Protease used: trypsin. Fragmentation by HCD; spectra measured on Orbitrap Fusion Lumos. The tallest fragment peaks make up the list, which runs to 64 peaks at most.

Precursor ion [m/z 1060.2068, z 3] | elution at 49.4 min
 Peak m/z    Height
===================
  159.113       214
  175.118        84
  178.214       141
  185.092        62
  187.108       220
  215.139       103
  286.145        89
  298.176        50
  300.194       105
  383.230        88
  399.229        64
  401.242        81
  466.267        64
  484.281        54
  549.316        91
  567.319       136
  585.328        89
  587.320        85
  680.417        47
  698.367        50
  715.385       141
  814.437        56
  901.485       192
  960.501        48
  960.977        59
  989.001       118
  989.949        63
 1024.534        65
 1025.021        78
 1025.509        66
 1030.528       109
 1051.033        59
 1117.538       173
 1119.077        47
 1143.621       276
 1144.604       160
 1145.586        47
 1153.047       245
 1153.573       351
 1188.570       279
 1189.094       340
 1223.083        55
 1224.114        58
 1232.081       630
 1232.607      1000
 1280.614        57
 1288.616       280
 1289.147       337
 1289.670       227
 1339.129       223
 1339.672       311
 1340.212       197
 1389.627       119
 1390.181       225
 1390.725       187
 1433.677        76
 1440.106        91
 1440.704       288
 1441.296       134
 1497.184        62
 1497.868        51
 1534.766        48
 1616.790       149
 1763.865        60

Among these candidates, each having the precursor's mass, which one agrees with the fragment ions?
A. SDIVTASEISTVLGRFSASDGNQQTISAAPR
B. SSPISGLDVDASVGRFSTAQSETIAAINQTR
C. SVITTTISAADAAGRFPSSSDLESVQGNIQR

The answer is C.

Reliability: confident
Peaks accounted for:
a2: 159.113
y1: 175.118
int. PS: 185.092
b2: 187.108
int. IT: 215.139
b3: 300.194
b4-H2O: 383.230
y3-NH3: 399.229
b4: 401.242
b5-H2O: 484.281
b6-H2O: 585.328
y5: 587.320
y6-NH3: 698.367
y6: 715.385
y7: 814.437
y8: 901.485
b20^2: 960.977
y18^2: 989.001
y9: 1030.528
y20-H2O^2: 1051.033
y21^2: 1117.538
y10: 1143.621
y22^2: 1153.047
y23^2: 1188.570
y24-H2O^2: 1223.083
b25-NH3^2: 1224.114
y24^2: 1232.081
b25^2: 1232.607
y25^2: 1288.616
y15: 1616.790
y16: 1763.865